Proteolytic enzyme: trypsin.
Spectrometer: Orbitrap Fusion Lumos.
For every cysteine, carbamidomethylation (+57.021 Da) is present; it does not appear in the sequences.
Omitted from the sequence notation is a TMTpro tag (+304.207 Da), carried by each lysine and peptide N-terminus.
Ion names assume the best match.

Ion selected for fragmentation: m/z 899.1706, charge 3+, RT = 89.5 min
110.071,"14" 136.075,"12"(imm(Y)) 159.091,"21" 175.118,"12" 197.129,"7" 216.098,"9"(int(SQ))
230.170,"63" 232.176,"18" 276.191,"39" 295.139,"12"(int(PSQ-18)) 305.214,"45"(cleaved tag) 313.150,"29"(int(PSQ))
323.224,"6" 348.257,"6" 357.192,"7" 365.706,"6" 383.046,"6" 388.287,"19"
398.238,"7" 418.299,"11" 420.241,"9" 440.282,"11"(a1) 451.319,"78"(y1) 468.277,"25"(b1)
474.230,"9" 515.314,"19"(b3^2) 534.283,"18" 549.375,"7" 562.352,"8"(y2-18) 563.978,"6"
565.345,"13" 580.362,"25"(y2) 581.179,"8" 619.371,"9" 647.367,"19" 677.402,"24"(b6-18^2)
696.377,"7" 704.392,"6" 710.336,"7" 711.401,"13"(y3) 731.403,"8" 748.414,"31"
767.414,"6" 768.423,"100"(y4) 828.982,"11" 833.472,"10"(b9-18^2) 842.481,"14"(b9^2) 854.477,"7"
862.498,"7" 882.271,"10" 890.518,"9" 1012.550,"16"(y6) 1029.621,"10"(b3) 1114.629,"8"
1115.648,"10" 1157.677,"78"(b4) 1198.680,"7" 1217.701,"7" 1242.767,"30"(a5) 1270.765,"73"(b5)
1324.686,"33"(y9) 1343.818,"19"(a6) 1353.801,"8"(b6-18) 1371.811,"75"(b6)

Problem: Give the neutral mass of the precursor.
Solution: The value is 2694.490 Da, the product of (m/z − 1.00728) and 3.

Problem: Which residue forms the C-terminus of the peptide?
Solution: Lysine, i.e. K.

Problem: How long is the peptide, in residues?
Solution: Its length is 15 residues.

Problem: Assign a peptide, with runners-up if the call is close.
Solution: YKEQLTPSQLMGMEK - high, 99%

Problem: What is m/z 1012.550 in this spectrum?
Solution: You are looking at y6 at m/z 1012.550, which corresponds to the last 6 residues (LMGMEK), charge 1+.

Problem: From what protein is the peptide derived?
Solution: Transcription factor A, mitochondrial (Tfam, P40630), residues 116 to 130.